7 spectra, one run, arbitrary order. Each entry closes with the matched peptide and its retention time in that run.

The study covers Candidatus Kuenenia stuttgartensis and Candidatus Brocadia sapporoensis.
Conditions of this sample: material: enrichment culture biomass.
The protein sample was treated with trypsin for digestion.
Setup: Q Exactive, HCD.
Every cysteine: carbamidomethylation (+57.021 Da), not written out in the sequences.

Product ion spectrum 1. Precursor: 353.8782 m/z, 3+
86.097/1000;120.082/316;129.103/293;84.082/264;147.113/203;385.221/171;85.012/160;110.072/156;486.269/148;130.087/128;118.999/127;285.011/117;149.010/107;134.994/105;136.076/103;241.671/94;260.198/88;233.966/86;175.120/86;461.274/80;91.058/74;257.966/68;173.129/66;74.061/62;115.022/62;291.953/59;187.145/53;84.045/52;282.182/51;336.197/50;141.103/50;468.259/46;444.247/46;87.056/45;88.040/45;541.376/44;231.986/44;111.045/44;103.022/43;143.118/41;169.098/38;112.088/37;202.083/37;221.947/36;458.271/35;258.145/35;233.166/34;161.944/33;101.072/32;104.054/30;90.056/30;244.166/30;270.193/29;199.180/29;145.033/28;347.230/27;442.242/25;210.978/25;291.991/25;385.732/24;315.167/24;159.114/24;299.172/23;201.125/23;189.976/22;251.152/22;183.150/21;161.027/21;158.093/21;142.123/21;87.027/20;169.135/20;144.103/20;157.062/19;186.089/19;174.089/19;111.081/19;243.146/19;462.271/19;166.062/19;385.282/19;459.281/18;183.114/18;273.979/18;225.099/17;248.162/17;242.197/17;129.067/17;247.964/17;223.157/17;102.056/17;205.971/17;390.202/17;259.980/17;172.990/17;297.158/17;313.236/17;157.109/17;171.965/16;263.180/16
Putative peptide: RLDTLNSLK
Assignment confidence: 0.99
Also possible: nothing close
Peak annotations: 147.113 = y1+, 74.061 = y1++, 260.198 = y2+, 347.230 = y3+, 461.274 = y4+, 270.193 = b2+, 385.221 = b3+, 486.269 = b4+, 129.103 = y1-H2O+, 130.087 = y1-NH3+, 444.247 = y4-NH3+, 468.259 = b4-H2O+, 242.197 = a2+, 458.271 = a4+, 297.158 = int LNS-H2O, 315.167 = int LNS, 84.082 = Imm-K-NH3, 86.097 = Imm-L/I, 87.056 = Imm-N, 88.040 = Imm-D, 112.088 = Imm-R-NH3
Elution time: 28.6 minutes

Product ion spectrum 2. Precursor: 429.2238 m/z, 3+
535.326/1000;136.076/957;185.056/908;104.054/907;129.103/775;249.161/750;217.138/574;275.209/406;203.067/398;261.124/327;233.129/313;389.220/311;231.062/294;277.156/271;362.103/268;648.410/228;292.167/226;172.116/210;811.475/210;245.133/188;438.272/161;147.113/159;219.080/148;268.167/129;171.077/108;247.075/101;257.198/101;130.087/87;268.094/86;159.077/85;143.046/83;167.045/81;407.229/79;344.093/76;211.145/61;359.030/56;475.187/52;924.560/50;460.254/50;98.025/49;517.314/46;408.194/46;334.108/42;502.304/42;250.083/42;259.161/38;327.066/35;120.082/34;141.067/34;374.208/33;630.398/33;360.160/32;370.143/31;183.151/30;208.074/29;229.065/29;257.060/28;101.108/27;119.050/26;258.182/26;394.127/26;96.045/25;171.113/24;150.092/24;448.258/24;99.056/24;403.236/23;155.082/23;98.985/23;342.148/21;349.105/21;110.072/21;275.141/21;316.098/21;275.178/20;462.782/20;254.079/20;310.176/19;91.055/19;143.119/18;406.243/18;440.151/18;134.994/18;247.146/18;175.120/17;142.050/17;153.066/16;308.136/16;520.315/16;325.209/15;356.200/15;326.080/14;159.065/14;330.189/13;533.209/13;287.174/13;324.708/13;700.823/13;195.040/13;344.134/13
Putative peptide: DDMLYLPYKK
Assignment confidence: 0.99
Also possible: nothing close
Peak annotations: 147.113 = y1+, 275.209 = y2+, 438.272 = y3+, 535.326 = y4+, 268.167 = y4++, 648.410 = y5+, 324.708 = y5++, 811.475 = y6+, 406.243 = y6++, 924.560 = y7+, 462.782 = y7++, 231.062 = b2+, 362.103 = b3+, 475.187 = b4+, 129.103 = y1-H2O+, 130.087 = y1-NH3+, 257.198 = y2-H2O+, 258.182 = y2-NH3+, 517.314 = y4-H2O+, 344.093 = b3-H2O+, 203.067 = a2+, 334.108 = a3+, 183.151 = int LP-CO, 211.145 = int LP, 217.138 = int ML-CO, 219.080 = int DM-CO, 233.129 = int PY-CO, 245.133 = int ML, 247.075 = int DM, 249.161 = int LY-CO, 261.124 = int PY, 277.156 = int LY, 292.167 = int YK, 360.160 = int DML, 374.208 = int YLP, 389.220 = int PYK, 408.194 = int MLY, 502.304 = int LPYK, 101.108 = Imm-K, 104.054 = Imm-M, 136.076 = Imm-Y
Elution time: 58.6 minutes

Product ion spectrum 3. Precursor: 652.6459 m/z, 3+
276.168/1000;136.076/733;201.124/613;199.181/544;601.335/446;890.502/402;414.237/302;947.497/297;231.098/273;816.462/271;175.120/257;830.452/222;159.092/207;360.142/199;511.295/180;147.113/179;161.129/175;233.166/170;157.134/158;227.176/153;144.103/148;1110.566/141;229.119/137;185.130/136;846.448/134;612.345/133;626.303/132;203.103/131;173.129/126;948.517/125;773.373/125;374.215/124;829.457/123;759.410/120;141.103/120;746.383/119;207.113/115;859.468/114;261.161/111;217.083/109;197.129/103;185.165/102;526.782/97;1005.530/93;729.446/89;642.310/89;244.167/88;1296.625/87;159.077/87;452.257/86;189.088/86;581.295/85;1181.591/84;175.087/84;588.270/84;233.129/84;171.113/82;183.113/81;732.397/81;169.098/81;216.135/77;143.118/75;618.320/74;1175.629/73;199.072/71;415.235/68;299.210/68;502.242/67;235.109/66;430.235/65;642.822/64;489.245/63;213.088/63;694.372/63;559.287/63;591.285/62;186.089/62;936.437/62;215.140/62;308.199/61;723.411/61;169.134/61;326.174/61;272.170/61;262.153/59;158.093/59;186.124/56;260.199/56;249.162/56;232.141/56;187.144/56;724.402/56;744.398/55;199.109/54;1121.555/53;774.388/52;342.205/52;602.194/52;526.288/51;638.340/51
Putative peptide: ILDTGCDAYMSKPIDTR
Assignment confidence: 0.99
Also possible: nothing close
Peak annotations: 175.120 = y1+, 276.168 = y2+, 601.335 = y5+, 816.462 = y7+, 947.497 = y8+, 1110.566 = y9+, 1181.591 = y10+, 1296.625 = y11+, 227.176 = b2+, 342.205 = b3+, 158.093 = y1-NH3+, 199.181 = a2+, 326.174 = int PID, 136.076 = Imm-Y
Elution time: 55.3 minutes

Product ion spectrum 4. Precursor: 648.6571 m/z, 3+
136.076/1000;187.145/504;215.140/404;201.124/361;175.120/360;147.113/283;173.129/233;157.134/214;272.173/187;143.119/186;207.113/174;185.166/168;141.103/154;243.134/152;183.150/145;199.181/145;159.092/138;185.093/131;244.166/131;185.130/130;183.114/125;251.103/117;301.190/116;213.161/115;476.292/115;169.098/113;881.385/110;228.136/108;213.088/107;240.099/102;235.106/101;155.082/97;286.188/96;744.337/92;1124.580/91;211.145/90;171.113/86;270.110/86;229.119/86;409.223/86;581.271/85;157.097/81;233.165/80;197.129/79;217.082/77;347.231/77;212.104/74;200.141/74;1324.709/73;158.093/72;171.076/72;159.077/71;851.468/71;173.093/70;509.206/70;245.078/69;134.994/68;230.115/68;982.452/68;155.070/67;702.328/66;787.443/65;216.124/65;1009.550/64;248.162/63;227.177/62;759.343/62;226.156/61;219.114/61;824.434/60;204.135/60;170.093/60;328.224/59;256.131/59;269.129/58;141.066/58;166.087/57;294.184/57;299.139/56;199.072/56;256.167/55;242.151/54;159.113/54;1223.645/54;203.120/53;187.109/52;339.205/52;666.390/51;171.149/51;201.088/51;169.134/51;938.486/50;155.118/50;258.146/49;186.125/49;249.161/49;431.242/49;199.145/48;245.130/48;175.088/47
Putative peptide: TLLVVSSDFTHYGDAYR
Assignment confidence: 0.99
Also possible: nothing close
Peak annotations: 175.120 = y1+, 409.223 = y3+, 581.271 = y5+, 744.337 = y6+, 881.385 = y7+, 982.452 = y8+, 759.343 = y13++, 215.140 = b2+, 328.224 = b3+, 158.093 = y1-NH3+, 197.129 = b2-H2O+, 187.145 = a2+, 136.076 = Imm-Y
Elution time: 81.7 minutes

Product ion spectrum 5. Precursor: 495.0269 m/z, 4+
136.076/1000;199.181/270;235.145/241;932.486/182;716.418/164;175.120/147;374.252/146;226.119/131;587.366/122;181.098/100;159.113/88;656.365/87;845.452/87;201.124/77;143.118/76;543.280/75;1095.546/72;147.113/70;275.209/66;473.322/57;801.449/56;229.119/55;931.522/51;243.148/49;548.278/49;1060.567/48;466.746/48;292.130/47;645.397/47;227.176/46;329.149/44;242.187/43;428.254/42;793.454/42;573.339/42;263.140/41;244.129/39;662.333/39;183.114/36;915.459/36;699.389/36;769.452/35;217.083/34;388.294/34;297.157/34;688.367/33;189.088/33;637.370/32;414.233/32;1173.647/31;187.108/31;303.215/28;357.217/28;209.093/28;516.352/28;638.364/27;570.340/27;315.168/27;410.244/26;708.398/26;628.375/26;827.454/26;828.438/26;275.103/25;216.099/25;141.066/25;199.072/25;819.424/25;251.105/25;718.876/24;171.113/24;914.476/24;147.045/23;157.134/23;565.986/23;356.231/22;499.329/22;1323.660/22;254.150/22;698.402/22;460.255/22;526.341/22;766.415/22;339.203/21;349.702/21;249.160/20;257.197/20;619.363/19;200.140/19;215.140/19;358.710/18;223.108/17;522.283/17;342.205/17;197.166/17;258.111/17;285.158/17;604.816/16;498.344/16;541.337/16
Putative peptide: IIADKIDIYSEENVAKR
Assignment confidence: 0.90
Also possible: nothing close
Peak annotations: 175.120 = y1+, 303.215 = y2+, 374.252 = y3+, 473.322 = y4+, 587.366 = y5+, 358.710 = y6++, 845.452 = y7+, 932.486 = y8+, 466.746 = y8++, 1095.546 = y9+, 548.278 = y9++, 604.816 = y10++, 1323.660 = y11+, 662.333 = y11++, 718.876 = y12++, 522.283 = y13+++, 227.176 = b2+, 541.337 = b5+, 769.452 = b7+, 570.340 = y5-NH3+, 698.402 = y6-H2O+, 699.389 = y6-NH3+, 349.702 = y6-H2O++, 914.476 = y8-H2O+, 915.459 = y8-NH3+, 199.181 = a2+, 143.118 = int VA-CO, 171.113 = int VA, 189.088 = int SE-CO, 199.072 = int SE-H2O, 200.140 = int AK, 201.124 = int ID-CO, 217.083 = int SE, 223.108 = int YS-CO, 229.119 = int ID, 242.187 = int KI, 244.129 = int DK, 251.105 = int YS, 285.158 = int NVA, 315.168 = int ADK, 342.205 = int IDI, 357.217 = int DKI, 428.254 = int IADK, 136.076 = Imm-Y
Likely also present: VYQGINKLESQAEQLKK, charge 4, m/z 494.78; its peaks: 147.113 = y1+, 263.140 = b2+, 275.209 = y2+, 388.294 = y3+, 516.352 = y4+, 645.397 = y5+, 931.522 = y8+, 1060.567 = y9+, 1173.647 = y10+
Elution time: 54.5 minutes

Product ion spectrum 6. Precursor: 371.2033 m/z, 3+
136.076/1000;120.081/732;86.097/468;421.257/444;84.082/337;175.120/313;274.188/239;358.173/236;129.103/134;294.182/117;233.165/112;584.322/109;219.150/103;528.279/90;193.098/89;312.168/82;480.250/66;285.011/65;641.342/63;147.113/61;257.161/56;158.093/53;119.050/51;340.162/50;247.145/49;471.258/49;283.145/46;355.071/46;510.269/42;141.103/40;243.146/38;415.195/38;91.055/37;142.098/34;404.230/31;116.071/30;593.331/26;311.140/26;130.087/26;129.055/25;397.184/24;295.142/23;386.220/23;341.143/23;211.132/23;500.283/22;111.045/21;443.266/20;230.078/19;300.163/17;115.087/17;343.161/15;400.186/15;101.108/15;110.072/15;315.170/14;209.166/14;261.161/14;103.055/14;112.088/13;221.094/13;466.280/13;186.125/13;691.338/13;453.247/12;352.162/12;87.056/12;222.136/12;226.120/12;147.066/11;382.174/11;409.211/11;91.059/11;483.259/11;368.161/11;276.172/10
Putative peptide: KGGDLGYFVR
Assignment confidence: 0.99
Also possible: nothing close
Peak annotations: 175.120 = y1+, 274.188 = y2+, 421.257 = y3+, 211.132 = y3++, 584.322 = y4+, 641.342 = y5+, 186.125 = b2+, 243.146 = b3+, 358.173 = b4+, 471.258 = b5+, 528.279 = b6+, 691.338 = b7+, 158.093 = y1-NH3+, 257.161 = y2-NH3+, 404.230 = y3-NH3+, 226.120 = b3-NH3+, 340.162 = b4-H2O+, 341.143 = b4-NH3+, 453.247 = b5-H2O+, 510.269 = b6-H2O+, 101.108 = a1+, 500.283 = a6+, 193.098 = int GY-CO, 219.150 = int FV-CO, 221.094 = int GY, 230.078 = int GGD, 247.145 = int FV, 283.145 = int YF-CO, 311.140 = int YF, 343.161 = int GGDL, 368.161 = int GYF, 84.082 = Imm-K-NH3, 86.097 = Imm-L/I, 112.088 = Imm-R-NH3, 120.081 = Imm-F, 136.076 = Imm-Y
Elution time: 41.1 minutes

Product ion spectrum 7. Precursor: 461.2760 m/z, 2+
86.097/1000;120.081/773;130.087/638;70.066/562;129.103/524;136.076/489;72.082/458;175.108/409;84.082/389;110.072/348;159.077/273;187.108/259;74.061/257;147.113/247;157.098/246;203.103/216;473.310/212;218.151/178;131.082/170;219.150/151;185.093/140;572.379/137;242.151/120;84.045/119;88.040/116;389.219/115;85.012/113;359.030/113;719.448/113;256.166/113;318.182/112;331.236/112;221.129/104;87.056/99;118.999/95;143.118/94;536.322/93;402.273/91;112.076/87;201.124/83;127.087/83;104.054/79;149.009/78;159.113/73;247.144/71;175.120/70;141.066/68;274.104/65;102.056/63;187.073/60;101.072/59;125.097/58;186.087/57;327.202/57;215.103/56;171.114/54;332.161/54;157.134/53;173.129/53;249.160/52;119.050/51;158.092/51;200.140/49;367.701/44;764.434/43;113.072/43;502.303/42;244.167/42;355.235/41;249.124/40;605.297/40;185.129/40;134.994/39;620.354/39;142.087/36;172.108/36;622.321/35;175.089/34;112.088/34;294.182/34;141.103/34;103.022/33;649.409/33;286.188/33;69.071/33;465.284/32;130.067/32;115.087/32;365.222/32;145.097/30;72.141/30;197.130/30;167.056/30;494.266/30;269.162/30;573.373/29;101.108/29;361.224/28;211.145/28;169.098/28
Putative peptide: TTFVAALAK
Assignment confidence: 0.99
Also possible: nothing close
Peak annotations: 147.113 = y1+, 218.151 = y2+, 331.236 = y3+, 402.273 = y4+, 473.310 = y5+, 572.379 = y6+, 719.448 = y7+, 203.103 = b2+, 129.103 = y1-H2O+, 130.087 = y1-NH3+, 200.140 = y2-H2O+, 201.124 = y2-NH3+, 185.093 = b2-H2O+, 332.161 = b3-H2O+, 74.061 = a1+, 175.108 = a2+, 143.118 = int VA-CO, 157.134 = int AL-CO, 171.114 = int VA, 185.129 = int AL, 219.150 = int FV-CO, 221.129 = int TF-CO, 242.151 = int VAA, 247.144 = int FV, 249.124 = int TF, 256.166 = int AAL, 318.182 = int FVA, 327.202 = int AALA, 355.235 = int VAAL, 389.219 = int FVAA, 72.082 = Imm-V, 84.082 = Imm-K-NH3, 86.097 = Imm-L/I, 101.108 = Imm-K, 120.081 = Imm-F
Elution time: 43.2 minutes